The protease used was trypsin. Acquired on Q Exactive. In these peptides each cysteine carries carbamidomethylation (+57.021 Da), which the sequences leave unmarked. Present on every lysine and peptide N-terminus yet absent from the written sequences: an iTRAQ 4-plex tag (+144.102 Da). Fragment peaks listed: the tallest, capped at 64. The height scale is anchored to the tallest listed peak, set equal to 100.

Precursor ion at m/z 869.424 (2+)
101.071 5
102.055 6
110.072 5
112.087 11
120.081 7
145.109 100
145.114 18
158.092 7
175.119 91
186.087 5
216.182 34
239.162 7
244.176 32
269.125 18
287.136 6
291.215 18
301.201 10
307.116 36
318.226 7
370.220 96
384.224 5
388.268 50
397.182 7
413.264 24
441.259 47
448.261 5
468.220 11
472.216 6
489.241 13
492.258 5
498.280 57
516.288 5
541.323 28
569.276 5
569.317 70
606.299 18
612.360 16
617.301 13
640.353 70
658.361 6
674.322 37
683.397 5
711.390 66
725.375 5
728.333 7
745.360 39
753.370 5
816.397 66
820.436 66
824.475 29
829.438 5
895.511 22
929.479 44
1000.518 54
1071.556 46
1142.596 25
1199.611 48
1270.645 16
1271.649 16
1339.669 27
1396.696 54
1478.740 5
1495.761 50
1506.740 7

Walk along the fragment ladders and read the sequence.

The precursor is at m/z 869.424, its charge is 2+, and its neutral mass is 1736.833 Da.

y series from the C-terminal end, starting value H2O + H+ (19.018):
y1 175.119: +156.101 = R
y ion 489.241: +314.122 = a gap consistent with Q + W
y ion 617.301: +128.060 = a gap consistent with Q, or A + G
y ion 674.322: +57.021 = G
y ion 745.360: +71.038 = A
y ion 816.397: +71.037 = A
y ion 929.479: +113.082 = L/I
y ion 1000.518: +71.039 = A
y ion 1071.556: +71.038 = A
y ion 1142.596: +71.040 = A
y ion 1199.611: +57.015 = G
y ion 1270.645: +71.034 = A
Interval from the last y ion to the full peptide (MH+): 467.20 = a gap consistent with C(+57.02) + Y, after taking off the terminal +144.10

b ladder from the N-terminus, baseline proton = 1.007:
b1 244.176: +243.169 = V with the terminal +144.10
b2 301.201: +57.025 = G

Between the cleavages of b 301.201 and y 1270.645, by the precursor mass: 167.00 = S(+79.97)

So far the sequence reads VGS[Phospho]AGAAALAAG<128.060><314.122>R, with masses in place of the unread parts. I and L are not distinguished.

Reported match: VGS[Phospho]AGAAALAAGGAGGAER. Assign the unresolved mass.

128.060 = GA (calculated 128.059)
314.122 = GGAE (calculated 314.123)
Peptide mass: 1736.833 Da (calculated).

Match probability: 99%
Peak annotations:
| m/z | ion |
|---|---|
| 102.06 | imm. E |
| 112.09 | imm. R-NH3 |
| 145.11 | tag ion |
| 158.09 | y(1)-NH3+ |
| 175.12 | y(1)+ |
| 186.09 | int. AGG |
| 216.18 | a(1)+ |
| 244.18 | b(1)+ |
| 287.14 | y(2)-NH3+ |
| 301.20 | b(2)+ |
| 370.22 | b(3)-H3PO4+ |
| 441.26 | b(4)-H3PO4+ |
| 472.22 | y(5)-NH3+ |
| 489.24 | y(5)+ |
| 498.28 | b(5)-H3PO4+ |
| 569.32 | b(6)-H3PO4+ |
| 617.30 | y(7)+ |
| 640.35 | b(7)-H3PO4+ |
| 674.32 | y(8)+ |
| 711.39 | b(8)-H3PO4+ |
| 728.33 | y(9)-NH3+ |
| 745.36 | y(9)+ |
| 816.40 | y(10)+ |
| 820.44 | precursor-H3PO4++ |
| 824.48 | b(9)-H3PO4+ |
| 895.51 | b(10)-H3PO4+ |
| 929.48 | y(11)+ |
| 1000.52 | y(12)+ |
| 1071.56 | y(13)+ |
| 1142.60 | y(14)+ |
| 1199.61 | y(15)+ |
| 1270.65 | y(16)+ |
| 1271.65 | y(16)+ iso1 |
| 1339.67 | y(17)-H3PO4+ |
| 1396.70 | y(18)-H3PO4+ |